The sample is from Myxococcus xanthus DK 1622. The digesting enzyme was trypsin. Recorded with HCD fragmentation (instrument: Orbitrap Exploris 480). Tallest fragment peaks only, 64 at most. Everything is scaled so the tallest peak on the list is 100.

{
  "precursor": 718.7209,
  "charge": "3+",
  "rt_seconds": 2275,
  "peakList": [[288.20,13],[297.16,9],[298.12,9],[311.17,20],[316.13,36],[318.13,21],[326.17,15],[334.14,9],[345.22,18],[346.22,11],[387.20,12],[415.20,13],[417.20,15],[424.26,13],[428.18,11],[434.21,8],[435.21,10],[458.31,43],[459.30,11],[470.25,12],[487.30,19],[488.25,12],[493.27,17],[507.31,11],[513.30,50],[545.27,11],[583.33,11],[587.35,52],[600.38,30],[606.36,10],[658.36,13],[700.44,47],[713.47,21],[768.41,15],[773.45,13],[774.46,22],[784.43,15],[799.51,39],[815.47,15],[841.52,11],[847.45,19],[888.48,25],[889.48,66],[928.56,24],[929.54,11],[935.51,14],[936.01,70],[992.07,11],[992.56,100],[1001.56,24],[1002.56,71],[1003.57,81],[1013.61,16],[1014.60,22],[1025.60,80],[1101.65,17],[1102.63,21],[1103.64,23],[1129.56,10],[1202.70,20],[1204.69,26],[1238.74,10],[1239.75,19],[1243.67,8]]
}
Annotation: 288.20: y2 +IR; 458.31: y4 +GL; 587.35: y5 +E; 700.44: y6 +I; 799.51: y7 +V; 928.56: y8 +E; 1025.60: y9 +P; 513.30: y9^2; 387.20: b3 +IIC(+57.02); 488.25: b4 +T; 658.36: b6 +LG; 1129.56: b11; 768.41: y15-H2O^2; 470.25: b4-H2O; 583.33: b5-H2O; 326.17: int PEV
First choice: IIC(+57.02)TLGPASDTPEVIEGLIR
Match confidence: 99%
Precursor error: +0.3 ppm
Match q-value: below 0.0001
Source protein: Pyruvate kinase (pyk, Q1D6L5)
Protein's organism: Myxococcus xanthus